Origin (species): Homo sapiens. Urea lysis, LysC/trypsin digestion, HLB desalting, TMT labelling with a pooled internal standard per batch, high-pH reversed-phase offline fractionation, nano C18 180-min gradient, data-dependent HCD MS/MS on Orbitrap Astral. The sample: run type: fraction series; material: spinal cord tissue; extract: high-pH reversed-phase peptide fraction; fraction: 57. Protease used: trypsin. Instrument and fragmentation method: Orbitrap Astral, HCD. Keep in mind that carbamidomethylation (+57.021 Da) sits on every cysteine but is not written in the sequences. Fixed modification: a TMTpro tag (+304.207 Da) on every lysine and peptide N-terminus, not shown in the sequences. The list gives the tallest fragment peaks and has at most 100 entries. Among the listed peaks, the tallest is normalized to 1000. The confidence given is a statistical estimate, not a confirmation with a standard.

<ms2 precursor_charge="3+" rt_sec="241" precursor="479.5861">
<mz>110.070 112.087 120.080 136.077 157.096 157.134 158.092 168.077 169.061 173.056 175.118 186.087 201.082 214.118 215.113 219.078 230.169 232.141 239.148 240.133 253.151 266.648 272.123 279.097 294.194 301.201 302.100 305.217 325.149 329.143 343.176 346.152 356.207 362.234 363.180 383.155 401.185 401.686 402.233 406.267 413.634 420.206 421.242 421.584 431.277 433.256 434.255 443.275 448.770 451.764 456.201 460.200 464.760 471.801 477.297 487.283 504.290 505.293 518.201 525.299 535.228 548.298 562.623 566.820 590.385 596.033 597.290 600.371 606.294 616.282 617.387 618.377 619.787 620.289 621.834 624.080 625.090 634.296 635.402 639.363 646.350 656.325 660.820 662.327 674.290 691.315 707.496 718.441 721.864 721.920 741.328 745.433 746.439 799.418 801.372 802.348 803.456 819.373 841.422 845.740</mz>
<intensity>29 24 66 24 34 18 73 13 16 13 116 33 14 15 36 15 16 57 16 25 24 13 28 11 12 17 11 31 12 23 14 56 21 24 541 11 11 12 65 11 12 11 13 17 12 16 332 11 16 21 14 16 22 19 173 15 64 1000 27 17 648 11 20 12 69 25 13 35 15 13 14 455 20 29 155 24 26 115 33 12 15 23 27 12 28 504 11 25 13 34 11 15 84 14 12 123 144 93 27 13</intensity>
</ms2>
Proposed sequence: EALQGVGDMGR (high, 99%)
Modified residues: only the fixed ones | Formula: C53[13C]7H102N16[15N]2O20S | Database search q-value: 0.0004 | From protein: Serum amyloid A-4 protein (SAA4, P35542)
Peak annotations: 175.118 [y1] | 232.141 [y2] | 363.180 [y3] | 535.228 [y5] | 634.296 [y6] | 691.315 [y7] | 819.373 [y8] | 434.255 [b1] | 505.293 [b2] | 618.377 [b3] | 746.439 [b4] | 803.456 [b5] | 158.092 [y1-NH3] | 215.113 [y2-NH3] | 346.152 [y3-NH3] | 460.200 [y4-H2O] | 518.201 [y5-NH3] | 616.282 [y6-H2O] | 674.290 [y7-NH3] | 801.372 [y8-H2O] | 802.348 [y8-NH3] | 401.185 [y8-H2O²⁺] | 487.283 [b2-H2O] | 600.371 [b3-H2O] | 477.297 [a2] | 590.385 [a3] | 718.441 [a4] | 157.096 [internal GV] | 173.056 [internal GD] | 186.087 [internal QG] | 214.118 [internal GVG] | 272.123 [internal VGD] | 329.143 [internal GVGD] | 112.087 [imm R-NH3]